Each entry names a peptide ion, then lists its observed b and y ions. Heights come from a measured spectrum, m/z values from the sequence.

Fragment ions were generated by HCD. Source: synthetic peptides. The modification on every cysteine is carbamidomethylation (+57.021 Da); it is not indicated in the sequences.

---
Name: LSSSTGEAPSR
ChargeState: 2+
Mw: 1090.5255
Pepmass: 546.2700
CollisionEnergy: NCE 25
moz: [978.449, 891.417, 804.385, 733.336, 717.353, 662.299, 616.305, 559.283, 489.728, 476.235, 446.212, 430.241, 375.187, 359.204, 288.155, 201.123, 175.119]
int: [39, 93, 39, 16, 63, 8, 100, 25, 22, 9, 33, 49, 7, 45, 4, 80, 9]
ann: ["y10", "y9", "y8", "b8", "y7", "b7", "y6", "y5", "y10 2+", "b5", "y9 2+", "y4", "b4", "y3", "b3", "b2", "y1"]

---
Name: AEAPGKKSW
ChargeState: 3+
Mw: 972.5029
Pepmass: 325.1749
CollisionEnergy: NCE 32
moz: [702.393, 605.341, 548.319, 420.224, 387.219, 351.700, 303.174, 292.129, 205.097, 201.087]
int: [18, 42, 9, 26, 5, 100, 3, 8, 14, 16]
ann: ["y6", "y5", "y4", "y3", "y7 2+", "y6 2+", "y5 2+", "y2", "y1", "b2"]

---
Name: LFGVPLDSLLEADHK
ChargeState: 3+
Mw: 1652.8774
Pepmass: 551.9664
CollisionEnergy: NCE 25
moz: [1237.642, 1027.505, 912.479, 770.904, 712.362, 697.370, 668.859, 619.325, 599.278, 470.236, 417.250, 318.181, 284.172, 261.160, 147.113]
int: [4, 3, 2, 17, 5, 52, 3, 100, 4, 2, 3, 7, 3, 13, 1]
ann: ["y11", "y9", "y8", "y14 2+", "y6", "y13 2+", "y12 2+", "y11 2+", "y5", "y4", "b4", "b3", "y2", "b2", "y1"]

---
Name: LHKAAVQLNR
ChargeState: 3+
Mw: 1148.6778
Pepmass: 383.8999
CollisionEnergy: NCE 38
moz: [899.542, 771.447, 700.410, 629.373, 530.305, 521.319, 450.282, 450.275, 402.246, 289.162, 251.150, 175.119]
int: [10, 38, 14, 10, 61, 16, 22, 22, 100, 43, 76, 89]
ann: ["y8", "y7", "y6", "y5", "y4", "b5", "b4", "y8 2+", "y3", "y2", "b2", "y1"]

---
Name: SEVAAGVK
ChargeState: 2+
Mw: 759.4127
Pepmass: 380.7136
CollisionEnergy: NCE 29
moz: [673.388, 544.345, 445.277, 387.187, 374.240, 316.150, 303.203, 272.676, 246.181, 217.082, 147.113]
int: [8, 100, 55, 4, 27, 4, 17, 2, 8, 73, 30]
ann: ["y7", "y6", "y5", "b4", "y4", "b3", "y3", "y6 2+", "y2", "b2", "y1"]

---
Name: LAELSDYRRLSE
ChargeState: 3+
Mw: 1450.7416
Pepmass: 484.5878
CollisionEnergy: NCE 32
moz: [1025.501, 823.442, 669.836, 634.318, 569.796, 552.793, 513.254, 504.278, 469.738, 412.225, 314.171, 235.092, 185.128, 148.060]
int: [1, 1, 100, 71, 32, 1, 6, 2, 2, 31, 2, 2, 9, 1]
ann: ["y8", "y6", "y11 2+", "y10 2+", "y9 2+", "b9 2+", "y8 2+", "y4", "y7 2+", "y6 2+", "b3", "y2", "b2", "y1"]

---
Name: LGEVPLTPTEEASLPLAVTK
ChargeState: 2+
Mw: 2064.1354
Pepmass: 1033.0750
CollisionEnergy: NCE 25
moz: [1817.990, 1666.926, 1569.873, 1456.789, 1437.747, 1355.742, 1324.663, 1258.689, 1237.631, 1166.594, 1157.641, 1037.551, 1028.599, 976.533, 948.022, 899.556, 883.501, 833.967, 828.519, 807.461, 741.487, 728.898, 710.408, 678.374, 628.403, 609.361, 579.324, 531.350, 496.277, 418.266, 399.224, 347.229, 300.155, 248.160, 171.113, 147.113]
int: [1, 21, 2, 10, 2, 56, 1, 1, 1, 1, 2, 1, 4, 1, 1, 4, 9, 100, 4, 1, 2, 7, 35, 7, 21, 8, 1, 1, 4, 3, 27, 4, 35, 6, 4, 1]
ann: ["b18", "y16", "y15", "y14", "b14", "y13", "b13", "y12", "b12", "b11", "y11", "b10", "y10", "y19 2+", "y18 2+", "y9", "y17 2+", "y16 2+", "y8", "b8", "y7", "y14 2+", "b7", "y13 2+", "y6", "b6", "y11 2+", "y5", "b5", "y4", "b4", "y3", "b3", "y2", "b2", "y1"]

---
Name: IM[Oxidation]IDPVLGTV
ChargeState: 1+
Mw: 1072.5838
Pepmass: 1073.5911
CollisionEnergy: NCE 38
moz: [685.359, 586.291, 585.361, 489.238, 389.239, 374.211, 276.155, 261.127, 219.134, 118.086]
int: [5, 4, 7, 27, 3, 14, 2, 100, 6, 1]
ann: ["b6", "b5", "y6", "b4", "y4", "b3", "y3", "b2", "y2", "y1"]

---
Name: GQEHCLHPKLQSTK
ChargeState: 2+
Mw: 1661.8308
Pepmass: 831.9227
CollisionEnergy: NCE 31
moz: [1348.715, 1328.653, 1211.656, 1087.510, 1051.626, 938.542, 862.362, 801.483, 758.870, 739.383, 725.304, 708.346, 704.430, 674.861, 664.830, 612.219, 606.332, 576.335, 463.251, 452.189, 335.193, 186.087, 147.113]
int: [8, 11, 21, 6, 14, 27, 74, 100, 21, 15, 32, 8, 8, 33, 5, 19, 4, 26, 15, 21, 28, 8, 5]
ann: ["y11", "b11", "y10", "b9", "y9", "y8", "b7", "y7", "b13 2+", "y12 2+", "b6", "b12 2+", "y6", "y11 2+", "b11 2+", "b5", "y10 2+", "y5", "y4", "b4", "y3", "b2", "y1"]

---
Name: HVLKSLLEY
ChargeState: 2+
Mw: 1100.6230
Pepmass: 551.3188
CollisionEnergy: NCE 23
moz: [964.571, 920.556, 865.503, 791.514, 752.419, 678.430, 565.346, 478.314, 460.782, 424.208, 396.261, 350.219, 311.124, 237.135, 182.081]
int: [16, 10, 59, 27, 5, 6, 2, 3, 100, 3, 11, 6, 11, 53, 14]
ann: ["y8", "b8", "y7", "b7", "y6", "b6", "b5", "b4", "b8 2+", "y3", "b7 2+", "b3", "y2", "b2", "y1"]

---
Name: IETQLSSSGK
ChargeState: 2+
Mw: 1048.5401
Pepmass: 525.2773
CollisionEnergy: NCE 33
moz: [936.463, 807.421, 706.373, 672.356, 585.324, 578.314, 472.240, 465.230, 404.214, 378.198, 353.690, 344.182, 291.166, 243.134, 204.134, 147.113]
int: [33, 100, 16, 2, 3, 43, 4, 40, 7, 16, 2, 6, 10, 63, 6, 13]
ann: ["y9", "y8", "y7", "b6", "b5", "y6", "b4", "y5", "y8 2+", "y4", "y7 2+", "b3", "y3", "b2", "y2", "y1"]

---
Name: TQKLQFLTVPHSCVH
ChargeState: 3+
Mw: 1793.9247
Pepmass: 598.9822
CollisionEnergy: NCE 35
moz: [1196.588, 1049.520, 960.551, 936.436, 859.504, 835.388, 783.417, 746.420, 736.320, 639.267, 599.351, 598.798, 502.208, 471.293, 418.198, 415.176, 373.713, 368.663, 358.208, 320.137, 255.145, 230.114, 156.077]
int: [3, 5, 4, 11, 3, 6, 3, 10, 100, 25, 15, 3, 48, 12, 2, 14, 1, 44, 6, 22, 9, 32, 60]
ann: ["y10", "y9", "b8", "y8", "b7", "y7", "y13 2+", "b6", "y6", "y5", "b5", "y10 2+", "y4", "b4", "y7 2+", "y3", "b6 2+", "y6 2+", "b3", "y5 2+", "y2", "b2", "y1"]

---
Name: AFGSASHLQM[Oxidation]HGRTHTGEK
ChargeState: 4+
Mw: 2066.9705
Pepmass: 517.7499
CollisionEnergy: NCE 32
moz: [885.454, 853.413, 817.894, 817.884, 774.378, 705.849, 666.318, 649.307, 617.296, 598.288, 598.281, 569.278, 545.599, 516.588, 434.225, 333.177, 219.113, 147.113]
int: [4, 5, 8, 8, 8, 19, 11, 11, 100, 9, 9, 9, 4, 9, 6, 6, 12, 10]
ann: ["y8", "y15 2+", "y14 2+", "b15 2+", "y13 2+", "y12 2+", "y18 3+", "y11 2+", "y17 3+", "y16 3+", "b17 3+", "y15 3+", "y14 3+", "y13 3+", "y4", "y3", "b2", "y1"]

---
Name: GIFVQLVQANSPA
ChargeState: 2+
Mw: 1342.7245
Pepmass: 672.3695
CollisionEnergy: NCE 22
moz: [1157.631, 1070.599, 1026.558, 956.556, 927.489, 885.519, 799.431, 757.461, 686.347, 658.392, 587.278, 545.308, 459.220, 417.250, 388.183, 318.181, 274.140, 187.108, 171.113]
int: [35, 6, 3, 9, 10, 10, 8, 32, 18, 29, 44, 12, 11, 16, 4, 23, 24, 100, 2]
ann: ["b11", "b10", "y10", "b9", "y9", "b8", "y8", "b7", "y7", "b6", "y6", "b5", "y5", "b4", "y4", "b3", "y3", "y2", "b2"]